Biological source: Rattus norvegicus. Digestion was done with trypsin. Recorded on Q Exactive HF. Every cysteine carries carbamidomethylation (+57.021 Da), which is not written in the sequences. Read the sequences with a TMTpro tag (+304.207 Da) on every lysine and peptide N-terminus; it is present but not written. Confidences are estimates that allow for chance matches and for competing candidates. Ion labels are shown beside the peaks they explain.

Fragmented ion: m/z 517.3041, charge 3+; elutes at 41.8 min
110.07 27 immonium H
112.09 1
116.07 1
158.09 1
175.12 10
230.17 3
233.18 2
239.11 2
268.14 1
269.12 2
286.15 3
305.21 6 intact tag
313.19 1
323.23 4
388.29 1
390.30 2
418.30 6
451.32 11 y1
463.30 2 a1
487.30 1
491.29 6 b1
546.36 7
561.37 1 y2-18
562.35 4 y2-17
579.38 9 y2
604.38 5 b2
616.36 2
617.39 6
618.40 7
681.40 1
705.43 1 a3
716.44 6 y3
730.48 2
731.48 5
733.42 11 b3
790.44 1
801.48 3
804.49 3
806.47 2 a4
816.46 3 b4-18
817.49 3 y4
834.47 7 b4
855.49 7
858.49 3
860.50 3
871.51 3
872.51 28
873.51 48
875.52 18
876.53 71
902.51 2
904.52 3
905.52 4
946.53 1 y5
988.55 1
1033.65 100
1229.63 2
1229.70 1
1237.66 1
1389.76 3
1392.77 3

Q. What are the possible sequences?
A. WLETHQK - very high

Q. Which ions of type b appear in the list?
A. b1, b2, b3 and b4.

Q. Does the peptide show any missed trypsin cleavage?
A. Zero.

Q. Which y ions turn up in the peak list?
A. y1, y2, y3, y4 and y5.